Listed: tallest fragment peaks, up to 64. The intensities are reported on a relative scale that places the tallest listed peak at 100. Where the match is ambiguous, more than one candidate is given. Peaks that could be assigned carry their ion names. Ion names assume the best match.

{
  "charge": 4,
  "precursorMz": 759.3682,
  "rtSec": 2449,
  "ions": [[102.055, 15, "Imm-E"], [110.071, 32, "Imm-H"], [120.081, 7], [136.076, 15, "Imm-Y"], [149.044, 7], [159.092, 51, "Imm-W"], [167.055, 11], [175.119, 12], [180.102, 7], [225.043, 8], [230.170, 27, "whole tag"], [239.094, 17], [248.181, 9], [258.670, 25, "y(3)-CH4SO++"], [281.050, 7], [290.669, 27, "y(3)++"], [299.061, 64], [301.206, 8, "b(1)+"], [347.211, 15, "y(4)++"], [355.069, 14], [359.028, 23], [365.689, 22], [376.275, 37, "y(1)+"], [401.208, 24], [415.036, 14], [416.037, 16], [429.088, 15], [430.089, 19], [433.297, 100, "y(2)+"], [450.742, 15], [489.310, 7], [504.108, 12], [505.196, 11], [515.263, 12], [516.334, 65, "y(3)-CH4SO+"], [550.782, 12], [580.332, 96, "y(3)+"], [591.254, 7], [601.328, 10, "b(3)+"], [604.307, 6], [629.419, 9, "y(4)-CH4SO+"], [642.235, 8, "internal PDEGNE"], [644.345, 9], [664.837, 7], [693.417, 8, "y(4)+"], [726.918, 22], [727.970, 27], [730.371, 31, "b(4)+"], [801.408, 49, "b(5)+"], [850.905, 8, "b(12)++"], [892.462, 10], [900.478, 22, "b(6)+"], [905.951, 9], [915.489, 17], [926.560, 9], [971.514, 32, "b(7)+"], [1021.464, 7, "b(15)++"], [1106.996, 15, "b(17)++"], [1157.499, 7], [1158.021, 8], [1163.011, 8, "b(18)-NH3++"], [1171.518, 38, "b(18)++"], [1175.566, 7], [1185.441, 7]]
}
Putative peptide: [TMT6plex]-AWNEAVAWYNEHPDEGNEIM[Oxidation]GK[TMT6plex]
P(correct): 0.99
Not ruled out: none found
Mass error: +3.4 ppm; Matched intensity: 59%; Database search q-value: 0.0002; Order not shown by the fragments: W2-N3, W8-H12, P13-E15, G16-N17

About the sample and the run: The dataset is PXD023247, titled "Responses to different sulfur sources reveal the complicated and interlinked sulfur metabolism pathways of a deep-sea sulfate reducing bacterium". The sample under study is from Oceanidesulfovibrio marinus. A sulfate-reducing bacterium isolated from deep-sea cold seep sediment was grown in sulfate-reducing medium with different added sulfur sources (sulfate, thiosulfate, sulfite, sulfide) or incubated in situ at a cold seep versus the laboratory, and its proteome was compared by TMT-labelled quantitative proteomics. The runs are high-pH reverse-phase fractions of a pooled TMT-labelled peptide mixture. Experimental condition: run type: fraction series; strain: CS1; material: cells. Cleaved with trypsin. Setup: Q Exactive Plus, HCD.